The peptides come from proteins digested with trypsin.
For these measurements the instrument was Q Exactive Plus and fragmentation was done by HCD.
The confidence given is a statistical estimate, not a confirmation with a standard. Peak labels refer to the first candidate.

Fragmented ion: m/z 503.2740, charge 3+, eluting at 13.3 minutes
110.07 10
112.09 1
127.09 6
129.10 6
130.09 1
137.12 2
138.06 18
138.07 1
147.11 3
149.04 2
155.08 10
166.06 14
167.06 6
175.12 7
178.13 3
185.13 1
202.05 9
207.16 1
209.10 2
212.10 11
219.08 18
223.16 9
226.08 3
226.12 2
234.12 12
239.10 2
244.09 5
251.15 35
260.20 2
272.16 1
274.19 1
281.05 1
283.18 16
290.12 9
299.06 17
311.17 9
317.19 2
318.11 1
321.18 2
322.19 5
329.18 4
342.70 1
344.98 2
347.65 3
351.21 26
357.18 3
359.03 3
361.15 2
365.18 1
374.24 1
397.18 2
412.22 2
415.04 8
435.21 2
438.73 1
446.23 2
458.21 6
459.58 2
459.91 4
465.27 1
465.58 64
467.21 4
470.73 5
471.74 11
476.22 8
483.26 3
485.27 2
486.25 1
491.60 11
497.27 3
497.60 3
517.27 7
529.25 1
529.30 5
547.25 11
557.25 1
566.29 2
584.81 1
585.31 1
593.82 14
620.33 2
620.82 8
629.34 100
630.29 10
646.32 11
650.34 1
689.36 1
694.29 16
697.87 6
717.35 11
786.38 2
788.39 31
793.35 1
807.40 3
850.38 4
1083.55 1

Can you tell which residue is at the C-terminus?
Arginine, written R.

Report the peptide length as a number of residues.
Length: 12 residues.

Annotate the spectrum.
175.12: y1 +R; 351.21: y5^2; 465.27: y7^2 +LD; 529.30: y8^2 +Q; 593.82: y9^2 +E; 629.34: y10^2 +A; 697.87: y11^2 +H; 465.58: y11^3; 251.15: b2 +LH; 322.19: b3 +A; 226.12: b4^2 +E; 807.40: b7 +QLD; 342.70: y5-NH3^2; 584.81: y9-H2O^2; 585.31: y9-NH3^2; 620.33: y10-H2O^2; 620.82: y10-NH3^2; 689.36: y11-NH3^2; 223.16: a2; 497.27: p-H2O^3; 497.60: p-NH3^3; 357.18: internal QLD; 485.27: internal QLDK; 110.07: Imm-H; 112.09: Imm-R-NH3

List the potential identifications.
LHAEQLDKNQRR
Match confidence: confident, 99%